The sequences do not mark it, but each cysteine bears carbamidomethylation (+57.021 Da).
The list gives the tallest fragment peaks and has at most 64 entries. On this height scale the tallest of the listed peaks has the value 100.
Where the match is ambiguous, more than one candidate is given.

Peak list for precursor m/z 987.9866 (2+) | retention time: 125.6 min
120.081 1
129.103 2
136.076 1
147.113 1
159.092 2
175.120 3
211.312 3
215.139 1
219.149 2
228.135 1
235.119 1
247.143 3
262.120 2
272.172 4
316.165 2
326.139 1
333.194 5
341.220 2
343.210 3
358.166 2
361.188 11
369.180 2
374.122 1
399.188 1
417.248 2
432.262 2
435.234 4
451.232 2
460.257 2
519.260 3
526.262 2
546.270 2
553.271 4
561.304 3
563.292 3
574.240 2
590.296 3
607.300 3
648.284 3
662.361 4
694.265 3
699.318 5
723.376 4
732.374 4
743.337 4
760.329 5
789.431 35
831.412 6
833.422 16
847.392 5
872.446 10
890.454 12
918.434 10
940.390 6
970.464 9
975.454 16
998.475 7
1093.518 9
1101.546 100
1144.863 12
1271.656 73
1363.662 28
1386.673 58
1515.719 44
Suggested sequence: VFNVEDGLNPGGNVQYPR
Match confidence: 99%
Alternative assignments: none
Modified residues: none; Calculated monoisotopic mass: 1973.9595 Da; Explained intensity: 64%; Backbone bonds with an ion: 13 of 17; Species: Toxoplasma gondii; Precursor neutral mass: 1973.959 Da
Fragment annotation: 120.081 is immonium F, 136.076 is immonium Y, 175.120 is y1, 219.149 is a2, 228.135 is int(LN), 247.143 is b2, 262.120 is int(FN), 272.172 is y2, 333.194 is a3, 361.188 is b3, 432.262 is a4, 435.234 is y3, 460.257 is b4, 546.270 is y4-NH3, 553.271 is int(PGGNVQ), 563.292 is y4, 662.361 is y5, 743.337 is b7-H2O, 833.422 is y7, 890.454 is y8, 970.464 is b9-H2O, 1101.546 is y10, 1271.656 is y12, 1386.673 is y13, 1515.719 is y14

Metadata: The study's record names Homo sapiens and Toxoplasma gondii RH. Sample details: strain: RH AP2XII-1 mAID / AP2XI-2 mAID; material: infected human foreskin fibroblast cells; genotype: AP2XII-1 and AP2XI-2 conditional double knockdown (auxin-inducible degron); treatment: indole-3-acetic acid (AP2 depletion); time: 48 h; medium: DMEM with 10% fetal bovine serum. Digest: trypsin. Spectra from Q Exactive HF.